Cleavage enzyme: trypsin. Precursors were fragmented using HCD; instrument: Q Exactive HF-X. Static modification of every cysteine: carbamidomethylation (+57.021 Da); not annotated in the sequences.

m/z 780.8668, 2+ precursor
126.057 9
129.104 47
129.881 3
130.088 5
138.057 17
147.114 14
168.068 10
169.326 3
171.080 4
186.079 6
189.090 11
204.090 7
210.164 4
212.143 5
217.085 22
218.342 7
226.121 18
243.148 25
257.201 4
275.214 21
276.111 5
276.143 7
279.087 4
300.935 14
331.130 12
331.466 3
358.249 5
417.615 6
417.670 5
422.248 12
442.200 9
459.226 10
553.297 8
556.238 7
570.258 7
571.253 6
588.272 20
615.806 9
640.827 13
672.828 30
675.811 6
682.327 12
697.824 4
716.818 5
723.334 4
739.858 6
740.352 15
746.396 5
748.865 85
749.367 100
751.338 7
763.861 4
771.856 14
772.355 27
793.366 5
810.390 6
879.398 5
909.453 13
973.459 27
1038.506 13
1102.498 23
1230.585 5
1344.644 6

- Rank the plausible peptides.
  SENKEYQEMM(ox)KK
Certainty: fairly high
Other candidates: SENKEYQEM(ox)MKK (very low)
Positional isomers that this scan does not fully resolve.

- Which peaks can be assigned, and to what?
  129.104 y1-H2O
130.088 y1-NH3
147.114 y1
189.090 a2
217.085 b2
257.201 y2-H2O
275.214 y2
331.130 b3
358.249 y3-CH4SO
422.248 y3
442.200 b4-NH3
459.226 b4
553.297 y4
570.258 b5-H2O
571.253 b5-NH3
588.272 b5
615.806 y9++
640.827 y10-CH4SO++
672.828 y10++
682.327 y5
746.396 y6-CH4SO
748.865 p-CH4SO++
749.367 p-CH4SO++ iso1
751.338 b6
771.856 p-H2O++
772.355 p-NH3++
793.366 y6-NH3
810.390 y6
879.398 b7
973.459 y7
1038.506 y8-CH4SO
1102.498 y8
1230.585 y9
1344.644 y10